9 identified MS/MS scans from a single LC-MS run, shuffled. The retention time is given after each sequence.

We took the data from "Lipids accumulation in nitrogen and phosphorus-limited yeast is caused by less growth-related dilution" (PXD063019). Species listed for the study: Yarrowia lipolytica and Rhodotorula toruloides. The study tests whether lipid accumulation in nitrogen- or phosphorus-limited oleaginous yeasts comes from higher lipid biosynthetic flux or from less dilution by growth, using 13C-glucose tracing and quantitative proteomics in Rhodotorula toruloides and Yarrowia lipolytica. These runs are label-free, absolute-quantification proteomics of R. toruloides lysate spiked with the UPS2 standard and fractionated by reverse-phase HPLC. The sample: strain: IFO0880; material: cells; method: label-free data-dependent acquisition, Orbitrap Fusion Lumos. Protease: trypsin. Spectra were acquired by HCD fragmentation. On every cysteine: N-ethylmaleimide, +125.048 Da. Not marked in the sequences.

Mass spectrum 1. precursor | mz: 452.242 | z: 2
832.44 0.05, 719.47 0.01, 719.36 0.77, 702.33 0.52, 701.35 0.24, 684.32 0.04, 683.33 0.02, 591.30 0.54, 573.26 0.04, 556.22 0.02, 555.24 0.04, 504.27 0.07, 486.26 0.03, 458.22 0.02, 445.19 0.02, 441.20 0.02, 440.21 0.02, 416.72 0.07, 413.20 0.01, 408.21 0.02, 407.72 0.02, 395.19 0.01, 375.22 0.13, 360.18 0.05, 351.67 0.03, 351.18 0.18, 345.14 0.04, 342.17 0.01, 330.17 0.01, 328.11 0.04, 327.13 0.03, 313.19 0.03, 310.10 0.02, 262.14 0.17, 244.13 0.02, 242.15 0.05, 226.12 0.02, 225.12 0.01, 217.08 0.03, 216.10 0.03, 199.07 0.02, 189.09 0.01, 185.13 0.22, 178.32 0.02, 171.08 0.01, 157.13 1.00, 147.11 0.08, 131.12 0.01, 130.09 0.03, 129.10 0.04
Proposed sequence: ALQSELDK
How sure: 99%
Fragment annotation:
- y1-H2O, 129.10
- y1-NH3, 130.09
- y1, 147.11
- a2, 157.13
- b2, 185.13
- internal-SE-CO, 189.09
- internal-SE-H2O, 199.07
- internal-QS, 216.10
- internal-SE, 217.08
- internal-LQ, 242.15
- y2-H2O, 244.13
- y2, 262.14
- b3, 313.19
- internal-QSE-H2O, 327.13
- internal-SEL, 330.17
- internal-QSE, 345.14
- y6-H2O++, 351.18
- y6-NH3++, 351.67
- y6++, 360.18
- y3, 375.22
- y7-H2O++, 407.72
- y7-NH3++, 408.21
- y7++, 416.72
- internal-SELD, 445.19
- internal-LQSE, 458.22
- y4-H2O, 486.26
- y4, 504.27
- y5, 591.30
- y6-H2O, 701.35
- y6-NH3, 702.33
- y6, 719.36
- y7, 832.44
RT: 26.6 min

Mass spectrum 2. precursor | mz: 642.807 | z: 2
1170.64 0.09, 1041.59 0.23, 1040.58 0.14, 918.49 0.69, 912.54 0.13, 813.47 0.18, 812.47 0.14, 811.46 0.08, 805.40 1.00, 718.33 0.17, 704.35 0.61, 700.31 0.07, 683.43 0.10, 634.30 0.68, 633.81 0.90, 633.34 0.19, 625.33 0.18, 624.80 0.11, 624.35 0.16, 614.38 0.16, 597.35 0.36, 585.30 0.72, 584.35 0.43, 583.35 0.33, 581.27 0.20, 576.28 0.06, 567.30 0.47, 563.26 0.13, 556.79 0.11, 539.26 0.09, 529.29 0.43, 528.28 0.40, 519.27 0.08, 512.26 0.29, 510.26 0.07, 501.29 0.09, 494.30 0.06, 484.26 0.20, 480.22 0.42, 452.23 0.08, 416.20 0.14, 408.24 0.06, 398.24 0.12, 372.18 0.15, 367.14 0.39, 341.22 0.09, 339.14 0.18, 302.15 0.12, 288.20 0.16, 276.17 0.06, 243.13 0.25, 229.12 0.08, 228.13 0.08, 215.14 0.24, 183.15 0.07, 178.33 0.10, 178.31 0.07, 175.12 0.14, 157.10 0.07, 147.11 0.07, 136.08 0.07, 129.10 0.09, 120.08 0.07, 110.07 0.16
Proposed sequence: DGGHLTHGAYTR
How sure: 99%
Fragment annotation:
- imm H, 110.07
- imm Y, 136.08
- y1, 175.12
- internal-LT, 215.14
- y2, 276.17
- a4, 339.14
- b4, 367.14
- a5, 452.23
- b5, 480.22
- y4, 510.26
- y9-H2O++, 519.27
- y9++, 528.28
- y10++, 556.79
- b6-H2O, 563.26
- y5, 567.30
- y11-H2O++, 576.28
- b6, 581.27
- y11++, 585.30
- prec-H2O++, 633.81
- prec-NH3++, 634.30
- b7-H2O, 700.31
- y6, 704.35
- b7, 718.33
- y7, 805.40
- y8, 918.49
RT: 57.5 min

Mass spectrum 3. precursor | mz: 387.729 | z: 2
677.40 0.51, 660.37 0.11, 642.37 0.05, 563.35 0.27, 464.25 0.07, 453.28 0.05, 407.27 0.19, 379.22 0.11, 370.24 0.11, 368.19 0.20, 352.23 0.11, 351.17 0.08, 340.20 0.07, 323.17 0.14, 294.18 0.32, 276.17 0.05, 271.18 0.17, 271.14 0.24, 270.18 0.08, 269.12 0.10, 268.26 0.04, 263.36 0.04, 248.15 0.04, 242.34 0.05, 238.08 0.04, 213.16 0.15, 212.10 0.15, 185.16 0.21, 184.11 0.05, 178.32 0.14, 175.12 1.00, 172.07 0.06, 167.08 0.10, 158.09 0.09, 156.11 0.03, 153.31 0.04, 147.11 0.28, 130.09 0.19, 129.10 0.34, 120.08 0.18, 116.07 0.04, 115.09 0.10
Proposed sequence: PNGVLFK
How sure: 99%
Fragment annotation:
- imm F, 120.08
- y1-H2O, 129.10
- y1-NH3, 130.09
- y1, 147.11
- internal-NG, 172.07
- a2, 184.11
- internal-VL-CO, 185.16
- b2, 212.10
- internal-VL, 213.16
- b3, 269.12
- internal-GVL, 270.18
- internal-NGV, 271.14
- y2-H2O, 276.17
- y2, 294.18
- a4, 340.20
- b4-NH3, 351.17
- b4, 368.19
- prec-NH3++, 379.22
- y3, 407.27
- b5-NH3, 464.25
- y5, 563.35
- y6-NH3, 660.37
- y6, 677.40
RT: 41.6 min

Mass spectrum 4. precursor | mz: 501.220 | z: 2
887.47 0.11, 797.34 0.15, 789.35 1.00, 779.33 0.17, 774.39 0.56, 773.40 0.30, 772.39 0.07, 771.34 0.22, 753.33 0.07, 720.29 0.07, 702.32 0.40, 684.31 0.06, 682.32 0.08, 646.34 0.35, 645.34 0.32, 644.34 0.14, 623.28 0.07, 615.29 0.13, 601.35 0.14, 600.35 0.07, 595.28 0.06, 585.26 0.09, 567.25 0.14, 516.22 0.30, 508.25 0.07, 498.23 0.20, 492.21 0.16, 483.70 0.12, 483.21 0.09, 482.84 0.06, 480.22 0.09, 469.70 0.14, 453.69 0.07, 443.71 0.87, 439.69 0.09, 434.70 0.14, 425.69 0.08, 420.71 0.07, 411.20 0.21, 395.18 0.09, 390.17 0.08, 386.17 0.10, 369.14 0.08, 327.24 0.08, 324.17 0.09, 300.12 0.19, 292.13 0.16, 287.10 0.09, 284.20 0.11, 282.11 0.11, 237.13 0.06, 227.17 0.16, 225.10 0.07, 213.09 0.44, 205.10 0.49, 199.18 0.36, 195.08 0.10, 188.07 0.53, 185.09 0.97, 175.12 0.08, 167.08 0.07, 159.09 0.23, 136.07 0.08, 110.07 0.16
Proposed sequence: DPSSVHSSW
How sure: 99%
Fragment annotation:
- imm H, 110.07
- imm W, 159.09
- a2, 185.09
- b2-H2O, 195.08
- y1, 205.10
- b2, 213.09
- internal-HS, 225.10
- internal-VH, 237.13
- b3-H2O, 282.11
- y2, 292.13
- b3, 300.12
- internal-SVH, 324.17
- b4-H2O, 369.14
- y7-H2O++, 386.17
- b8-H2O++, 390.17
- y7++, 395.18
- internal-SSVH, 411.20
- y8-H2O++, 434.70
- y8++, 443.71
- prec-H2O++, 492.21
- internal-PSSVH, 508.25
- y4, 516.22
- a6, 595.28
- y5, 615.29
- b6, 623.28
- y6-H2O, 684.31
- y6, 702.32
- y7-H2O, 771.34
- b8-H2O, 779.33
- y7, 789.35
- b8, 797.34
RT: 32.6 min

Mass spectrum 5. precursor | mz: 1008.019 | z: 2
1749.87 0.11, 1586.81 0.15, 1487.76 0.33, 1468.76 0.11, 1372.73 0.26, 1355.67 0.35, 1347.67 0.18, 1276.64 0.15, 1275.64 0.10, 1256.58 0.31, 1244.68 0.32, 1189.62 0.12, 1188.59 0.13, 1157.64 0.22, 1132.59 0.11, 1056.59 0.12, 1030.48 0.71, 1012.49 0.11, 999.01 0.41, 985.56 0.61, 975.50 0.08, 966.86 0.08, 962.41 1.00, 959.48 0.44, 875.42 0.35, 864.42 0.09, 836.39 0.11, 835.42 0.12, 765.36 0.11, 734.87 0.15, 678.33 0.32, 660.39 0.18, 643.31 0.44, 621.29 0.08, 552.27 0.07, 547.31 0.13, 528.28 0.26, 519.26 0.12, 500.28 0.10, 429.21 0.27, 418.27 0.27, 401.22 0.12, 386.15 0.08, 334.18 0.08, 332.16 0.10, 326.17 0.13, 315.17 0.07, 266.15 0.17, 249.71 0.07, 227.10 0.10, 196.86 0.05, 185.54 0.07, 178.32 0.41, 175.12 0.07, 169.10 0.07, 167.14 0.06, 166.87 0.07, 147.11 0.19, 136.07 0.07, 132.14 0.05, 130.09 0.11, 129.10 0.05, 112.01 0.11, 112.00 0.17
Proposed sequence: PPAYVDQSTAPEVLETGIK
How sure: 99%
Fragment annotation:
- y1-H2O, 129.10
- y1-NH3, 130.09
- imm Y, 136.07
- y1, 147.11
- internal-PA, 169.10
- internal-PE, 227.10
- b3, 266.15
- internal-PEV, 326.17
- internal-PAY, 332.16
- a4, 401.22
- y4, 418.27
- b4, 429.21
- a5, 500.28
- b5, 528.28
- y5, 547.31
- b6, 643.31
- y6, 660.39
- y18++, 959.48
- y9, 985.56
- prec-H2O++, 999.01
- b10-H2O, 1012.49
- b10, 1030.48
- y10, 1056.59
- y11, 1157.64
- y12, 1244.68
- b12, 1256.58
- b13, 1355.67
- y13, 1372.73
- y14, 1487.76
- y15, 1586.81
- y16, 1749.87
RT: 71.4 min

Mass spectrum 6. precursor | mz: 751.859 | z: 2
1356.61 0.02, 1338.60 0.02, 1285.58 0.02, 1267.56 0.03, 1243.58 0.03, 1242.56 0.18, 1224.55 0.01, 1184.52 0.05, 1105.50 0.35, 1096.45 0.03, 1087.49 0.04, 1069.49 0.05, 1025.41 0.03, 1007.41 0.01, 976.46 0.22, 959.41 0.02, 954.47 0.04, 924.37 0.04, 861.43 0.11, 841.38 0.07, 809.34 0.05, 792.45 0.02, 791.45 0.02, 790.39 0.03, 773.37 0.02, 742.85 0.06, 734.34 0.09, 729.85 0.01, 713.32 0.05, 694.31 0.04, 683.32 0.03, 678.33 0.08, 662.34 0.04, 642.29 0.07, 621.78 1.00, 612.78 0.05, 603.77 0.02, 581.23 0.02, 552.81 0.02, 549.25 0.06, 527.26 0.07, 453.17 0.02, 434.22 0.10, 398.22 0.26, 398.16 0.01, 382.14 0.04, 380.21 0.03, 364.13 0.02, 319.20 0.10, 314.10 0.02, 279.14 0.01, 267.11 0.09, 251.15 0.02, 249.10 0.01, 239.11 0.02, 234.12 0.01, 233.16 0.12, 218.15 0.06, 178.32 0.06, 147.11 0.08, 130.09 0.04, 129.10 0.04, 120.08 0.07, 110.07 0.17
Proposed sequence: FIHEDAQIDDTAK
How sure: 99%
Fragment annotation:
- imm H, 110.07
- imm F, 120.08
- y1-H2O, 129.10
- y1-NH3, 130.09
- y1, 147.11
- y2, 218.15
- a2, 233.16
- internal-HE-CO, 239.11
- internal-HE-H2O, 249.10
- internal-IH, 251.15
- internal-HE, 267.11
- y3, 319.20
- internal-HED-H2O, 364.13
- b3-H2O, 380.21
- internal-HED, 382.14
- b3, 398.22
- y4, 434.22
- internal-HEDA, 453.17
- b4, 527.26
- y5, 549.25
- y11-H2O++, 612.78
- y11++, 621.78
- b5, 642.29
- y6, 662.34
- y12++, 678.33
- b6, 713.32
- prec-H2O++, 742.85
- y7-NH3, 773.37
- y7, 790.39
- b7, 841.38
- y8, 861.43
- b8, 954.47
- y9, 976.46
- b9, 1069.49
- y10-H2O, 1087.49
- y10, 1105.50
- b10, 1184.52
- y11-H2O, 1224.55
- y11, 1242.56
- b11-H2O, 1267.56
- b12-H2O, 1338.60
- b12, 1356.61
RT: 33.2 min

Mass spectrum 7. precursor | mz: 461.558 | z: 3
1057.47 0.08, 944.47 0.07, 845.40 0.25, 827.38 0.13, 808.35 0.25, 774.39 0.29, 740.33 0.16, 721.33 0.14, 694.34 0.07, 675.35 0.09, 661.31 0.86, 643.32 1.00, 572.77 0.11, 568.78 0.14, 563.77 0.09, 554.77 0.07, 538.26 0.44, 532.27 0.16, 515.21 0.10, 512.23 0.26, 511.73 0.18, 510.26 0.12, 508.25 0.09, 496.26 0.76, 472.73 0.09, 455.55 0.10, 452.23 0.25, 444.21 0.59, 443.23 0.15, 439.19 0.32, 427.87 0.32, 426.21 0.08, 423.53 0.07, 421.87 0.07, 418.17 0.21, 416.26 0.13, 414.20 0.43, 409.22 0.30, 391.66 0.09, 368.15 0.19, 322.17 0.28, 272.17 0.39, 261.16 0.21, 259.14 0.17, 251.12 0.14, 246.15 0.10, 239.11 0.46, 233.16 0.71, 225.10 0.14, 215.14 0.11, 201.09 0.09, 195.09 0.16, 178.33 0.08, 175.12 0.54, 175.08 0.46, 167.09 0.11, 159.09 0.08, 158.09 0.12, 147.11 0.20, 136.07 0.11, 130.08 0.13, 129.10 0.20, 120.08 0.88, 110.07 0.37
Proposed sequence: THEAVW(ox)FSHPR
How sure: 90%
Fragment annotation:
- imm H, 110.07
- imm F, 120.08
- y1-NH3, 158.09
- imm W, 159.09
- y1, 175.12
- internal-EA, 201.09
- internal-SH, 225.10
- b2, 239.11
- y2, 272.17
- b3, 368.15
- y3, 409.22
- y6-H2O++, 414.20
- y10+++, 427.87
- b4, 439.19
- prec-H2O+++, 455.55
- y7++, 472.73
- y4, 496.26
- y8++, 508.25
- a5, 510.26
- b5, 538.26
- y9-H2O++, 563.77
- y9++, 572.77
- y5, 643.32
- b6, 740.33
- y6-H2O, 827.38
- y6, 845.40
- y7, 944.47
RT: 31.5 min

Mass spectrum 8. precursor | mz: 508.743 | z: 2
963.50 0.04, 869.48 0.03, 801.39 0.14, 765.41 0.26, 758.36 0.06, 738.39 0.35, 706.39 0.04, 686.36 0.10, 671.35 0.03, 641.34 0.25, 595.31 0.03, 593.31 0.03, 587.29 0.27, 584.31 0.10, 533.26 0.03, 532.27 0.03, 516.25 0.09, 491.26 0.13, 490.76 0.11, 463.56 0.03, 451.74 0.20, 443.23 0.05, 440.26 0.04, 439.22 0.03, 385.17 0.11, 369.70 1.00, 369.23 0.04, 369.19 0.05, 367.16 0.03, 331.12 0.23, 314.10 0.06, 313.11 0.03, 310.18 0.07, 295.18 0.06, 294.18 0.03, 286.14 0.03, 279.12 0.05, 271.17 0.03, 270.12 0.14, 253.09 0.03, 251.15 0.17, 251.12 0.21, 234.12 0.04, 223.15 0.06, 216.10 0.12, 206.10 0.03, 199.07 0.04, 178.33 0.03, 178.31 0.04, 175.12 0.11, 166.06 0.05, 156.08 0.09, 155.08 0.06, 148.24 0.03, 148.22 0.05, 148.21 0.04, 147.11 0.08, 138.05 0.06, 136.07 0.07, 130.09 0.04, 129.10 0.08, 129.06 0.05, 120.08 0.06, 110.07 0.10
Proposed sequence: TNDVAFVNH
How sure: 99%
Fragment annotation:
- imm H, 110.07
- imm F, 120.08
- y1, 156.08
- b2-NH3, 199.07
- b2, 216.10
- y2-NH3, 253.09
- y2, 270.12
- internal-DVA, 286.14
- b3-H2O, 313.11
- b3-NH3, 314.10
- b3, 331.12
- y3, 369.19
- y4, 516.25
- y5, 587.29
- y6, 686.36
- y7, 801.39
RT: 34.6 min

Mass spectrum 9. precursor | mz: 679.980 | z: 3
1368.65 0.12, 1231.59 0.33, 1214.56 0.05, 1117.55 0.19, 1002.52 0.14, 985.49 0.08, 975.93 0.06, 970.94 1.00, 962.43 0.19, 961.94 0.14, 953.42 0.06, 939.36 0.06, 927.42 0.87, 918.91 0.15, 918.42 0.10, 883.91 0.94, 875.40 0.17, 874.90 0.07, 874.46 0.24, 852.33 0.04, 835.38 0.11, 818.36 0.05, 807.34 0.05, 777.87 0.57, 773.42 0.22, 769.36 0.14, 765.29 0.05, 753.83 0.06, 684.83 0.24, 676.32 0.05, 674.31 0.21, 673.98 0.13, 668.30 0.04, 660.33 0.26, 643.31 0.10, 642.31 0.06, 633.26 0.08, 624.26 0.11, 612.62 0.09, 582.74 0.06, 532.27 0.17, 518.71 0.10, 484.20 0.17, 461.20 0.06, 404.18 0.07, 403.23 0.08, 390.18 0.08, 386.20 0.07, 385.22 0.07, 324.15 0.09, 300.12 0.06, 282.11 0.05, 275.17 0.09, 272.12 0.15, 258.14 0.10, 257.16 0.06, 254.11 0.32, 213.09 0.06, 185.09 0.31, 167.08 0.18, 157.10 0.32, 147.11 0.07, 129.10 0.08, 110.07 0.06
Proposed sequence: PSSPDWHNDQTLQEQQK
How sure: 99%
Fragment annotation:
- imm H, 110.07
- y1-H2O, 129.10
- y1, 147.11
- a2, 157.10
- b2-H2O, 167.08
- b2, 185.09
- internal-PD, 213.09
- b3-H2O, 254.11
- y2-H2O, 257.16
- y2-NH3, 258.14
- b3, 272.12
- y2, 275.17
- internal-SPD-H2O, 282.11
- internal-SPD, 300.12
- internal-WH, 324.15
- y3-H2O, 385.22
- y3-NH3, 386.20
- y3, 403.23
- b7++, 404.18
- b8++, 461.20
- b5, 484.20
- b9++, 518.71
- y4, 532.27
- b10++, 582.74
- b11-H2O++, 624.26
- b11++, 633.26
- y5-NH3, 643.31
- y5, 660.33
- prec-H2O+++, 673.98
- prec-NH3+++, 674.31
- y11-NH3++, 676.32
- y11++, 684.83
- b13++, 753.83
- internal-PDWHND, 765.29
- y12-NH3++, 769.36
- y6, 773.42
- y12++, 777.87
- b7, 807.34
- b14++, 818.36
- y13++, 835.38
- y7, 874.46
- y14-H2O++, 874.90
- y14-NH3++, 875.40
- y14++, 883.91
- y15-H2O++, 918.42
- y15-NH3++, 918.91
- y15++, 927.42
- y16-H2O++, 961.94
- y16-NH3++, 962.43
- y16++, 970.94
- y8-NH3, 985.49
- y8, 1002.52
- y9, 1117.55
- y10-NH3, 1214.56
- y10, 1231.59
- y11, 1368.65
RT: 31.5 min